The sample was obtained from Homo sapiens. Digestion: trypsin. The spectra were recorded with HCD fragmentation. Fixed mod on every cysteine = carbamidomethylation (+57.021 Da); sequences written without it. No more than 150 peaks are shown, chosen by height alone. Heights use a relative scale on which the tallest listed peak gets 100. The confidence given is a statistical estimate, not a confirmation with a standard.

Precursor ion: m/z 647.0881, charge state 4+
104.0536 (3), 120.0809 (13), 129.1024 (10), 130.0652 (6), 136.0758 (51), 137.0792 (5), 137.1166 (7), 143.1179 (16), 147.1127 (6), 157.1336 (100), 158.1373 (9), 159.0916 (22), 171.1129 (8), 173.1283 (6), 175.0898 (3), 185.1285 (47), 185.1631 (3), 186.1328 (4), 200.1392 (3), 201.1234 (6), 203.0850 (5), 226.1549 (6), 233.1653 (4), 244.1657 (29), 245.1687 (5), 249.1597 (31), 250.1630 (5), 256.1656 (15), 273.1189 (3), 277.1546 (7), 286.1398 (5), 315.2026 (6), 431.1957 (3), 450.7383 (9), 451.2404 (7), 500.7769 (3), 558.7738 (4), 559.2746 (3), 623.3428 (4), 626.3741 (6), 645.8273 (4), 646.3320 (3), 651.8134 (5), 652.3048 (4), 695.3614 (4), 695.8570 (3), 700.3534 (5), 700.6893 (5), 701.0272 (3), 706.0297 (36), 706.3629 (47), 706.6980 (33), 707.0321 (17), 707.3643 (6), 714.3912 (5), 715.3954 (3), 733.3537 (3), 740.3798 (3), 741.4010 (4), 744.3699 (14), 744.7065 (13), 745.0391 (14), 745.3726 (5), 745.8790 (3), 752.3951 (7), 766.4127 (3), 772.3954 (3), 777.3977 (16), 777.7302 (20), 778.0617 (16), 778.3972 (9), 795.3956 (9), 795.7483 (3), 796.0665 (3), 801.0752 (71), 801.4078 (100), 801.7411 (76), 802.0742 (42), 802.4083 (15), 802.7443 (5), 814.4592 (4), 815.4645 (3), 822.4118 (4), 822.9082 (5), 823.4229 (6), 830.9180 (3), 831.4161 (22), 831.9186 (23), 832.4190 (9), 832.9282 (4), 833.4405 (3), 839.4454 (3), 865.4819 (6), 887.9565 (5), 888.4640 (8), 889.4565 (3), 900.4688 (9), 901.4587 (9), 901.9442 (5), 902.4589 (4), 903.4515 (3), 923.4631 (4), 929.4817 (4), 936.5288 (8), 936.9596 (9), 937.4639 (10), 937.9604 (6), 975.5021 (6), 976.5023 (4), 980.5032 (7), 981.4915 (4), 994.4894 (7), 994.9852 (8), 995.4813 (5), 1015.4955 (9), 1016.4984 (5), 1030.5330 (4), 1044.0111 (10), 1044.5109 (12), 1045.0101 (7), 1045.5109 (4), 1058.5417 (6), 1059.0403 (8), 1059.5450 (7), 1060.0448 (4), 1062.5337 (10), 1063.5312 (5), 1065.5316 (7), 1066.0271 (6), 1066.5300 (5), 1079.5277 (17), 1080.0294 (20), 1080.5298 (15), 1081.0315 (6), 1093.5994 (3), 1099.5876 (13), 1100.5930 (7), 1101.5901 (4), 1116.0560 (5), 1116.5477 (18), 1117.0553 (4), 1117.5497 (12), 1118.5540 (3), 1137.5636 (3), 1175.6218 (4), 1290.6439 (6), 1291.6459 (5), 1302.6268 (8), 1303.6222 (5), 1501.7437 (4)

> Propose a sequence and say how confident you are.
AIAVDPIRGNLYWTDWNREAPK (near certain, 99%)

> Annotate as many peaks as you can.
mz,ion
147.1127,y1
244.1657,y2
315.2026,y3
714.3912,y6
900.4688,y7
450.7383,y7++
1015.4955,y8
1116.5477,y9
558.7738,y9++
1302.6268,y10
651.8134,y10++
733.3537,y11++
1058.5417,y17++
706.0297,y17+++
1116.0560,y18++
744.3699,y18+++
777.3977,y19+++
801.0752,y20+++
185.1285,b2
256.1656,b3
129.1024,y1-H2O
226.1549,y2-H2O
1062.5337,b18-H2O++
157.1336,a2
143.1179,int AV-CO
171.1129,int AV
249.1597,int LY-CO
277.1546,int LY
286.1398,int AVD
136.0758,imm(Y)
159.0916,imm(W)
137.0792,imm(Y) isotope
158.1373,a2 isotope
186.1328,b2 isotope
245.1687,y2 isotope
250.1630,int LY-CO isotope
451.2404,y7++ isotope
559.2746,y9++ isotope
706.3629,y17+++ isotope
706.6980,y17+++ 2nd isotope
707.0321,y17+++ 3rd isotope
715.3954,y6 isotope
744.7065,y18+++ isotope
745.0391,y18+++ 2nd isotope
745.3726,y18+++ 3rd isotope
777.7302,y19+++ isotope
778.0617,y19+++ 2nd isotope
778.3972,y19+++ 3rd isotope
801.4078,y20+++ isotope
801.7411,y20+++ 2nd isotope
802.0742,y20+++ 3rd isotope
1016.4984,y8 isotope
1059.0403,y17++ isotope
1059.5450,y17++ 2nd isotope
1060.0448,y17++ 3rd isotope
1117.5497,y9 isotope
1118.5540,y9 2nd isotope
1303.6222,y10 isotope

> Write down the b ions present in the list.
b2 and b3.

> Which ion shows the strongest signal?
m/z: 157.1336 | Ion: a2 | Description: the first 2 residues (AI), charge 1+, minus CO

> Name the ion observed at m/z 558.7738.
m/z 558.7738 corresponds to y9++, i.e. the last 9 residues (TDWNREAPK), charge 2+.

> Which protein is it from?
Nidogen-2 (NID2, Q14112), residues 1233 to 1254.